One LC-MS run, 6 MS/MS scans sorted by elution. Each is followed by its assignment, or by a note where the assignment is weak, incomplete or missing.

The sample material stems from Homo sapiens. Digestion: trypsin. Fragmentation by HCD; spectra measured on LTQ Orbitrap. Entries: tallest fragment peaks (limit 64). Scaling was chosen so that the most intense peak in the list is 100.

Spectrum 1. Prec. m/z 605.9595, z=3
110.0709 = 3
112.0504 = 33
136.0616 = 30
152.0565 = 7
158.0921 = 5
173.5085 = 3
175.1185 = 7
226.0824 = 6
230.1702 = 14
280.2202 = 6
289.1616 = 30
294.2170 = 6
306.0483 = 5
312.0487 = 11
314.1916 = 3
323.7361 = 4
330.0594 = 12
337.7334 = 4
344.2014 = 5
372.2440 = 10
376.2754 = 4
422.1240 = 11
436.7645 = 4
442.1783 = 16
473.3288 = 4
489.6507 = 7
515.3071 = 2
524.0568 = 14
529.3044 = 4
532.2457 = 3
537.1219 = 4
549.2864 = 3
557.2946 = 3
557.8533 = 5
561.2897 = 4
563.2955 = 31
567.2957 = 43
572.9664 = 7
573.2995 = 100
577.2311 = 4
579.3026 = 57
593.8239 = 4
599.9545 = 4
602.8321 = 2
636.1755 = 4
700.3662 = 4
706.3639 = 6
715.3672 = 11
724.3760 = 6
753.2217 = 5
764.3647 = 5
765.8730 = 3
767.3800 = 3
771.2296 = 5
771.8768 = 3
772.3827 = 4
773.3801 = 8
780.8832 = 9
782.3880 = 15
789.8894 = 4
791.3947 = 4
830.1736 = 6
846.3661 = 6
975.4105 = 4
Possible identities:
- [+229.1629]-K[+229.1629]SS[+79.9663]EGQEQDGGR (0.95)
- [+229.1629]-K[+229.1629]S[+79.9663]SEGQEQDGGR (0.05)
Source protein: Protein unc-80 homolog (UNC80, Q8N2C7)
Residues: 5-16
Observed mass: 1814.857 Da
Annotation, taking the likeliest candidate:
158.0921: y1-NH3+
175.1185: y1+
230.1702: cleaved tag
289.1616: y3+
294.2170: b1++
337.7334: b2++
372.2440: b3-H3PO4++
436.7645: b4-H3PO4++
529.3044: b6-H3PO4++
532.2457: y5+
573.2995: prec-H3PO4+++
593.8239: b7-H3PO4++
599.9545: prec-H2O+++
715.3672: b9-H3PO4++
772.3827: b11-H3PO4++
846.3661: y8+
975.4105: y9+

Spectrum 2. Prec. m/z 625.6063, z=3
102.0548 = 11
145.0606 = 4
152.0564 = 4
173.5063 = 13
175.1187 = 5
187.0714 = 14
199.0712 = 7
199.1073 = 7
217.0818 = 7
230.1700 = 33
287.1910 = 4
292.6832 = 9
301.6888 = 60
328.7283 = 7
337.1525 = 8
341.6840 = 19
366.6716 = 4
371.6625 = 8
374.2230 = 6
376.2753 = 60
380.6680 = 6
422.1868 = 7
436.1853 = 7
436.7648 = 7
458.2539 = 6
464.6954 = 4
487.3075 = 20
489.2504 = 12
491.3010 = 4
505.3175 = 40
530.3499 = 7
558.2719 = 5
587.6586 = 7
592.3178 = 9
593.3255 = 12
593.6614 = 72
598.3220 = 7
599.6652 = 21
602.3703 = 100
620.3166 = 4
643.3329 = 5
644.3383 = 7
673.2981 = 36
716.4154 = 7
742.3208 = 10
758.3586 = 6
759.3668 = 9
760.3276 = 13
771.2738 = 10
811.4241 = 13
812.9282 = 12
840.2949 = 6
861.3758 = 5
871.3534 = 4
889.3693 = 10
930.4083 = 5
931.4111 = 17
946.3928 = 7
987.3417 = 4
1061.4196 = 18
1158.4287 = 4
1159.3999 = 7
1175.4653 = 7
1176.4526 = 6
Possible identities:
- [+229.1629]-GSDS[+79.9663]DSEGDNPEK[+229.1629] (0.99)
Source protein: Vacuolar protein sorting-associated protein 4A (VPS4A, Q9UN37)
Residues: 94-106
Observed mass: 1873.797 Da
Annotation:
102.0548: Imm-E
187.0714: int. EG
199.0712: int. SE-H2O
217.0818: int. SE
230.1700: cleaved tag
287.1910: b1+
292.6832: y3-H2O++
301.6888: y3++
374.2230: b2+
376.2753: y1+
487.3075: y2-H2O+
489.2504: b3+
505.3175: y2+
558.2719: b4-H3PO4+
602.3703: y3+
673.2981: b5-H3PO4+
716.4154: y4+
760.3276: b6-H3PO4+
771.2738: b5+
840.2949: b6-H2O+
889.3693: b7-H3PO4+
946.3928: b8-H3PO4+
987.3417: b7+
1061.4196: b9-H3PO4+
1159.3999: b9+
1175.4653: b10-H3PO4+

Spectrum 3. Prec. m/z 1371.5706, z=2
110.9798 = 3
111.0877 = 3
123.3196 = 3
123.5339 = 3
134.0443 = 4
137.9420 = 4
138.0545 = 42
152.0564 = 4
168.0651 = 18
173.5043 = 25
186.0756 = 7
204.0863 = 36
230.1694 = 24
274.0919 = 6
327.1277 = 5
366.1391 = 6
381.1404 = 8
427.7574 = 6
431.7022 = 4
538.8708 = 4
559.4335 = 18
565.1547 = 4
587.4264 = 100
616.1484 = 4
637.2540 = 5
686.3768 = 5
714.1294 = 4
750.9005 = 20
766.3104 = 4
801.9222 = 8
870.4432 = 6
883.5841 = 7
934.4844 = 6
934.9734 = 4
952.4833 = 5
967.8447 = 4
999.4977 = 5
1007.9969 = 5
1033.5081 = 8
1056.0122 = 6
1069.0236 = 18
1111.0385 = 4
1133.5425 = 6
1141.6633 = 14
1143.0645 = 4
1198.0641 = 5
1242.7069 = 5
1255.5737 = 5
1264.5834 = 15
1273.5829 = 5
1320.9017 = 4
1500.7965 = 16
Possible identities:
- [+229.1629]-K[+229.1629]PAQEETEETS[+79.9663]SQES[+79.9663]AEED (0.35)
- [+229.1629]-K[+229.1629]PAQEETEETSS[+79.9663]QES[+79.9663]AEED (0.35)
- [+229.1629]-K[+229.1629]PAQEETEET[+79.9663]SSQES[+79.9663]AEED (0.10)
- [+229.1629]-K[+229.1629]PAQEETEETS[+79.9663]S[+79.9663]QESAEED (0.05)
- another sequence or form (0.15)
Source protein: High mobility group protein HMGI-C (HMGA2, P52926)
Residues: 91-109
Observed mass: 2741.127 Da
Annotation, taking the likeliest candidate:
134.0443: y1+
230.1694: cleaved tag
559.4335: a1+
587.4264: b1+
750.9005: b9++
883.5841: b4+
1007.9969: b14-H3PO4++
1141.6633: b6+
1242.7069: b7+
1500.7965: b9+

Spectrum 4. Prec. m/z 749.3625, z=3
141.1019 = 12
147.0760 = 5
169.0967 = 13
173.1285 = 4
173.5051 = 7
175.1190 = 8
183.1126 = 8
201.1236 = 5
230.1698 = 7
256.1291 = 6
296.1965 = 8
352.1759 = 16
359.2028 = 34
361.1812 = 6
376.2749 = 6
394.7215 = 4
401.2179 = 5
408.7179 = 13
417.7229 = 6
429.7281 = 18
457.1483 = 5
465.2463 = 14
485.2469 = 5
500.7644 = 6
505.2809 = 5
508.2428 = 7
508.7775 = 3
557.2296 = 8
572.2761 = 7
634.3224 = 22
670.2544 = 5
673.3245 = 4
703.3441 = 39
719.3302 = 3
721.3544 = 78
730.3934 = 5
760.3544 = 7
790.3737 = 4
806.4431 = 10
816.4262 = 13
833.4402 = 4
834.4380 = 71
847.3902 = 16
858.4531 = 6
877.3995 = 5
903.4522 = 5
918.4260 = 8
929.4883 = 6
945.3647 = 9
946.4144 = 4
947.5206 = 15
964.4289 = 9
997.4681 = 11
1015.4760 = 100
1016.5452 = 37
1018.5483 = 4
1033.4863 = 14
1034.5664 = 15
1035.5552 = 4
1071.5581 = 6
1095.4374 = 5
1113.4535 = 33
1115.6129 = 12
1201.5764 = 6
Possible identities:
- [+229.1629]-TSSESIISVPASSTSGS[+79.9663]PSR (0.95)
Source protein: Actin-binding LIM protein 2 (ABLIM2, Q6H8Q1)
Residues: 278-297
Observed mass: 2245.066 Da
Annotation:
141.1019: int. PA-CO
169.0967: int. PA
173.1285: int. SI-CO
175.1190: y1+
183.1126: int. SI-H2O
201.1236: int. SI
230.1698: cleaved tag
256.1291: int. PAS
359.2028: y3+
485.2469: y5-H3PO4+
505.2809: b3+
508.2428: y11-H3PO4++
557.2296: y11++
572.2761: y6-H3PO4+
634.3224: b4+
670.2544: y6+
673.3245: y7-H3PO4+
703.3441: b5-H2O+
721.3544: b5+
760.3544: y8-H3PO4+
806.4431: a6+
816.4262: b6-H2O+
834.4380: b6+
847.3902: y9-H3PO4+
918.4260: y10-H3PO4+
945.3647: y9+
947.5206: b7+
1015.4760: y11-H3PO4+
1016.5452: b8-H2O+
1095.4374: y11-H2O+
1113.4535: y11+
1115.6129: b9-H2O+
1201.5764: y13-H3PO4+

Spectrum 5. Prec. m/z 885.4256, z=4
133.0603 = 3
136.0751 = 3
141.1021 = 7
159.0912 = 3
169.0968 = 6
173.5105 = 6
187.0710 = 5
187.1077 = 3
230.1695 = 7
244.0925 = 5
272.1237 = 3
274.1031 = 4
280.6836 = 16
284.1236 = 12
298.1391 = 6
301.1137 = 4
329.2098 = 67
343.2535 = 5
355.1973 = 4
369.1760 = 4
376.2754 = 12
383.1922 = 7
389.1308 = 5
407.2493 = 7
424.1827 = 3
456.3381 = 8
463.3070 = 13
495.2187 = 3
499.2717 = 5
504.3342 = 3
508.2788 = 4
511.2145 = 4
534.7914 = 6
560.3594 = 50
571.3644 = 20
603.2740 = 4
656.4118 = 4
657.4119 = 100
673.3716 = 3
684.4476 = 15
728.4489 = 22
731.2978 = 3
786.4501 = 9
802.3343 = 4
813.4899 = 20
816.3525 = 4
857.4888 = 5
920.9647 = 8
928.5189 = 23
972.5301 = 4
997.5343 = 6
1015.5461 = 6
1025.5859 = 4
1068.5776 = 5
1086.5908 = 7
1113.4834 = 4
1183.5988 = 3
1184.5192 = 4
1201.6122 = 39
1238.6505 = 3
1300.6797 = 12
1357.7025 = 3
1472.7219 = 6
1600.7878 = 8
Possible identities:
- [+229.1629]-LIDLEDSADVGDQPGEVGYSGS[+79.9663]PAEAPPSK[+229.1629] (0.75)
- [+229.1629]-LIDLEDSADVGDQPGEVGYS[+79.9663]GSPAEAPPSK[+229.1629] (0.20)
Source protein: RalBP1-associated Eps domain-containing protein 1 (REPS1, Q96D71)
Residues: 371-400
Observed mass: 3537.673 Da
Annotation, taking the likeliest candidate:
136.0751: Imm-Y
141.1021: int. PA-CO
169.0968: int. PA
187.0710: int. AD
230.1695: cleaved tag
244.0925: int. DQ
272.1237: int. DVG
274.1031: int. DSA
280.6836: y3++
284.1236: int. PGE
298.1391: int. PAE
301.1137: int. GDQ
329.2098: y4++
343.2535: b1+
369.1760: int. PAEA
376.2754: y1+
383.1922: int. PGEV
389.1308: int. DSAD
456.3381: b2+
463.3070: y2+
560.3594: y3+
571.3644: b3+
603.2740: int. PGEVGY
657.4119: y4+
684.4476: b4+
728.4489: y5+
813.4899: b5+
857.4888: y6+
920.9647: y17-H3PO4++
928.5189: b6+
997.5343: b7-H2O+
1015.5461: b7+
1025.5859: y8+
1068.5776: b8-H2O+
1086.5908: b8+
1183.5988: b9-H2O+
1201.6122: b9+
1238.6505: y11-H3PO4+
1300.6797: b10+
1357.7025: b11+
1472.7219: b12+
1600.7878: b13+

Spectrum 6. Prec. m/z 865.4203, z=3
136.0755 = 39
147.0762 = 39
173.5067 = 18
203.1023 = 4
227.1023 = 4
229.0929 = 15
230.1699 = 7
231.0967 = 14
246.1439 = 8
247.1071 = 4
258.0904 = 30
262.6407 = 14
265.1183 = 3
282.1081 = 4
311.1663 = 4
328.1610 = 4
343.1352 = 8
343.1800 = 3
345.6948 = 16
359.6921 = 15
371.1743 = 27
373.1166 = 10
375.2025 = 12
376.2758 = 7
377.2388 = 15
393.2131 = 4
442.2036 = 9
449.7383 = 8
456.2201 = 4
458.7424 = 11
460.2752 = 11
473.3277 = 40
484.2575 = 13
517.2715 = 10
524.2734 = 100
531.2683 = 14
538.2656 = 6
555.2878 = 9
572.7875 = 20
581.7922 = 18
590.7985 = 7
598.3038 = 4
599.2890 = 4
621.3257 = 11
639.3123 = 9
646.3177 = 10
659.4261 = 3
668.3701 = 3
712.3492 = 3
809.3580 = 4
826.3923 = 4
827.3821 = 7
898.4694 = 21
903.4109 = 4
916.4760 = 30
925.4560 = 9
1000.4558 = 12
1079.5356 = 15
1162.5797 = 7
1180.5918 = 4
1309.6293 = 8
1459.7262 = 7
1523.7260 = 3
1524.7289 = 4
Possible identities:
- [+229.1629]-FM[+15.9949]PPPTYTEVDPC[+57.0215]ILNNNVQ (0.99)
Source protein: Thioredoxin-interacting protein (TXNIP, Q9H3M7)
Residues: 372-391
Observed mass: 2593.239 Da
Annotation:
136.0755: Imm-Y
147.0762: y1+
230.1699: cleaved tag
246.1439: y2+
328.1610: int. NNV
343.1352: int. NNN
371.1743: int. PC[+57.0215]I
373.1166: int. DPC[+57.0215]
377.2388: b1+
393.2131: int. PPPT
442.2036: int. NNNV
456.2201: y4-H2O+
460.2752: b2-CH4SO+
484.2575: int. PC[+57.0215]IL
524.2734: b2+
598.3038: int. PC[+57.0215]ILN
621.3257: b3+
898.4694: b6-H2O+
916.4760: b6+
1079.5356: b7+
1162.5797: b8-H2O+
1180.5918: b8+
1309.6293: b9+
1459.7262: b11-CH4SO+
1523.7260: b11+
1524.7289: b11+ M+1